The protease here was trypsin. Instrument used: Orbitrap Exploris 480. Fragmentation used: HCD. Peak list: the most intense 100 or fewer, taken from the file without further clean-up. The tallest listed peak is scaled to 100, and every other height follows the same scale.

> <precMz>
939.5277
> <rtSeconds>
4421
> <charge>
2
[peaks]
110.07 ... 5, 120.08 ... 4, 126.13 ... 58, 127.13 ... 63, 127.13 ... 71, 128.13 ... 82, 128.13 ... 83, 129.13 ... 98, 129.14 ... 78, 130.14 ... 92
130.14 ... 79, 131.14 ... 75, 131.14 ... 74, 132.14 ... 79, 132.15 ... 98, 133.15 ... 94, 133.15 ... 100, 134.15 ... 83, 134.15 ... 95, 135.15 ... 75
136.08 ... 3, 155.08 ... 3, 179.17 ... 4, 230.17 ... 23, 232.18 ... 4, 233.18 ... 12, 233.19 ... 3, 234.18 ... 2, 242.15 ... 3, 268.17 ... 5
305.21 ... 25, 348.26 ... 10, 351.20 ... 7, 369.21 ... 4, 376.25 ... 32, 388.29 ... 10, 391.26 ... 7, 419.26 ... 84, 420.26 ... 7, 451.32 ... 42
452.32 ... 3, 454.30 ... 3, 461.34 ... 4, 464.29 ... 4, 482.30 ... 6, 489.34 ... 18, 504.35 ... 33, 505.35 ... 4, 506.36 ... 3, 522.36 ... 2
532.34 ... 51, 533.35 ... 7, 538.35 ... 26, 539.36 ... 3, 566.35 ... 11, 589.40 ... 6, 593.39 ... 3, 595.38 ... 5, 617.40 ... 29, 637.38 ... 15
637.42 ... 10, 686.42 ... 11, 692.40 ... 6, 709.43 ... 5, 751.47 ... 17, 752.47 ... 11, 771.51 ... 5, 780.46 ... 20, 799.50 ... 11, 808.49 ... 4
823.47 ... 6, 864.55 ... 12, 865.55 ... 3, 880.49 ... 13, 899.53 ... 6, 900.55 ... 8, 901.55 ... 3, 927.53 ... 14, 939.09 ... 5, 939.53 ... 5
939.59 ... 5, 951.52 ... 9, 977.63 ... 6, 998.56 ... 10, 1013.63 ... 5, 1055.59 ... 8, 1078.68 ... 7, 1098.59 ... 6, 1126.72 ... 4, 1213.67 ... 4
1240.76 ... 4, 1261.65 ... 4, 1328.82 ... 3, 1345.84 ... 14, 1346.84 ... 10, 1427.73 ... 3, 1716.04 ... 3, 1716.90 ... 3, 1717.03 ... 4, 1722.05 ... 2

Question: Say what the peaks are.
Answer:
y1 +K[TMTpro] 451.32
y2 +D 566.35
y3 +A 637.38
y4 +W 823.47
y5 +G 880.49
y6 +A 951.52
y7 +F 1098.59
y8 +Y 1261.65
b1 +[TMTpro]-A 376.25
b2 +L 489.34
b3 +Q 617.40
b4 +Y 780.46
b5 +F 927.53
b6 +A 998.56
b7 +G 1055.59
b10 +WAD 1427.73
a1 348.26
a2 461.34
a3 589.40
a4 752.47
a5 899.53
prec(2+) 939.53
immonium F 120.08
immonium Y 136.08
whole tag 305.21
reporter ion 126.13
reporter ion 127.13
reporter ion 127.13
reporter ion 128.13
reporter ion 128.13
reporter ion 129.13
reporter ion 129.14
reporter ion 130.14
reporter ion 130.14
reporter ion 131.14
reporter ion 131.14
reporter ion 132.14
reporter ion 132.15
reporter ion 133.15
reporter ion 133.15
reporter ion 134.15
reporter ion 134.15
reporter ion 135.15
y1 iso1 452.32

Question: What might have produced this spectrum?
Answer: [TMTpro]-ALQYFAGWADK[TMTpro] [99%]
Looks chimeric with: [TMTpro]-NIPGITLLNVSK[TMTpro], 2+, precursor 939.09. Ions: b2 532.34, y2 538.35, y3 637.42, b4 686.42, y4 751.47, b5 799.50, y5 864.55, b6 900.55, y6 977.63, b7 1013.63, y7 1078.68, b8 1126.72, b9 1240.76, y10 1345.84